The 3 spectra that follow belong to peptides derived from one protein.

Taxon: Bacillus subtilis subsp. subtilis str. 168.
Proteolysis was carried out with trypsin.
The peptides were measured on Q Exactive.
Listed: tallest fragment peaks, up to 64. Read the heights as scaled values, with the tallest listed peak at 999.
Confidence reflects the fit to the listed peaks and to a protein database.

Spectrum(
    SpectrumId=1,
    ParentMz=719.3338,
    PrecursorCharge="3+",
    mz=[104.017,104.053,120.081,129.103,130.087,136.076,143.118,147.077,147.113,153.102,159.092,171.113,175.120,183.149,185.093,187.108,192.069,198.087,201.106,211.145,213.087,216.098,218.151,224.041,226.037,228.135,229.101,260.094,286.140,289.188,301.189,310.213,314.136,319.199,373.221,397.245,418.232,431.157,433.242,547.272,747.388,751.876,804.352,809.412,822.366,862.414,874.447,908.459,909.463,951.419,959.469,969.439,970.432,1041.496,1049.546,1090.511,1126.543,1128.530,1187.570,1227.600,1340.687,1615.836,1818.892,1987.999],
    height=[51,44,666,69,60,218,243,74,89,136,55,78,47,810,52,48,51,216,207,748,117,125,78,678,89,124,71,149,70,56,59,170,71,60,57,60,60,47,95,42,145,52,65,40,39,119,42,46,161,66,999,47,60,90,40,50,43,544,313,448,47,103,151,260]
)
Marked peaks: 147.113 -> y1+ | 218.151 -> y2+ | 289.188 -> y3+ | 418.232 -> y4+ | 547.272 -> y5+ | 747.388 -> y7+ | 862.414 -> y8+ | 959.469 -> y9+ | 1090.511 -> y10+ | 1187.570 -> y11+ | 216.098 -> b3+ | 822.366 -> b9+ | 969.439 -> b10+ | 129.103 -> y1-H2O+ | 130.087 -> y1-NH3+ | 201.106 -> y4-NH3++ | 198.087 -> b3-H2O+ | 804.352 -> b9-H2O+ | 951.419 -> b10-H2O+ | 314.136 -> internal PDT | 104.053 -> imm. M | 120.081 -> imm. F | 136.076 -> imm. Y
Candidates:
1) GSALGSDAYFPMPDTVEEAAK (prob. 99%)

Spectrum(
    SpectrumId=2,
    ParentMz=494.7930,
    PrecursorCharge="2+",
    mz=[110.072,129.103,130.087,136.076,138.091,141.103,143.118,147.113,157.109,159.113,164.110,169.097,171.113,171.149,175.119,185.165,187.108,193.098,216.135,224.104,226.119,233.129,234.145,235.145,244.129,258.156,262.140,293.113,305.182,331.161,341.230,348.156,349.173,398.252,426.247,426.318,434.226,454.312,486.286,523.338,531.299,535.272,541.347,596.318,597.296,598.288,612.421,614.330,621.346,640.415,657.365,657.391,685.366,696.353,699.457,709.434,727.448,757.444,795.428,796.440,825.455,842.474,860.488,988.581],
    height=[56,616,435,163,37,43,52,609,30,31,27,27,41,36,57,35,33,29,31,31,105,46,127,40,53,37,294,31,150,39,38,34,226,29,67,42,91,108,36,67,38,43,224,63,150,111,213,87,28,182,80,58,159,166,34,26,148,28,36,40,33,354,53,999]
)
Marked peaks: 147.113 -> y1+ | 262.140 -> y2+ | 349.173 -> y3+ | 535.272 -> y5+ | 341.230 -> b3+ | 454.312 -> b4+ | 541.347 -> b5+ | 640.415 -> b6+ | 727.448 -> b7+ | 842.474 -> b8+ | 129.103 -> y1-H2O+ | 130.087 -> y1-NH3+ | 244.129 -> y2-H2O+ | 331.161 -> y3-H2O+ | 523.338 -> b5-H2O+ | 709.434 -> b7-H2O+ | 825.455 -> b8-NH3+ | 426.318 -> a4+ | 612.421 -> a6+ | 699.457 -> a7+ | 988.581 -> parent+
Candidates:
1) RALISVSDK (prob. 99%)

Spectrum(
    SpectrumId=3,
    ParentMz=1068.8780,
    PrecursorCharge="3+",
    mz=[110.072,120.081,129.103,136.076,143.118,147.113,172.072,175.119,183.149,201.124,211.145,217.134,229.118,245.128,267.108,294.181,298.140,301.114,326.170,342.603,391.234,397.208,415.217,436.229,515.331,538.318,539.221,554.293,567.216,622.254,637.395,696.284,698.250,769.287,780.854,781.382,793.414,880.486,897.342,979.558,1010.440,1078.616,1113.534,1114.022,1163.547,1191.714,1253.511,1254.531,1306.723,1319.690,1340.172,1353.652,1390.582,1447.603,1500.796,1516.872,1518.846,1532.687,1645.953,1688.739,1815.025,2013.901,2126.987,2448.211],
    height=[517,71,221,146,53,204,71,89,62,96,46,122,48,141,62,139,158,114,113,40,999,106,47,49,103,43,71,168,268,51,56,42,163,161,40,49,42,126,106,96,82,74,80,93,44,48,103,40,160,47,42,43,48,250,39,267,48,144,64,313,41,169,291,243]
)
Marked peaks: 147.113 -> y1+ | 294.181 -> y2+ | 391.234 -> y3+ | 554.293 -> y4+ | 880.486 -> y7+ | 979.558 -> y8+ | 1078.616 -> y9+ | 1191.714 -> y10+ | 1306.723 -> y11+ | 1516.872 -> y13+ | 1815.025 -> y16+ | 1319.690 -> y23++ | 172.072 -> b2+ | 301.114 -> b3+ | 567.216 -> b5+ | 698.250 -> b6+ | 769.287 -> b7+ | 897.342 -> b8+ | 1010.440 -> b9+ | 1253.511 -> b11+ | 1390.582 -> b12+ | 1447.603 -> b13+ | 780.854 -> b14++ | 1688.739 -> b15+ | 2013.901 -> b18+ | 2126.987 -> b19+ | 1113.534 -> b20++ | 129.103 -> y1-H2O+ | 539.221 -> a5+ | 183.149 -> internal PI-CO | 201.124 -> internal ID-CO | 211.145 -> internal PI | 217.134 -> internal PF-CO | 229.118 -> internal ID | 245.128 -> internal PF | 267.108 -> internal EH | 326.170 -> internal PID | 436.229 -> internal HGIQ | 538.318 -> internal PIDLV | 110.072 -> imm. H | 120.081 -> imm. F | 136.076 -> imm. Y
Candidates:
1) GNEEHMAQINEHGIQPIDLVVVNLYPFK (prob. 99%)

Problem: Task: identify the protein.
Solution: Bifunctional purine biosynthesis protein PurH (purH, P12048).

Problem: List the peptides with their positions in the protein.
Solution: RALISVSDK (5-13), GNEEHMAQINEHGIQPIDLVVVNLYPFK (80-107), GSALGSDAYFPMPDTVEEAAK (453-473).

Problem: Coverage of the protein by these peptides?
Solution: 58 of 512 residues covered (11%).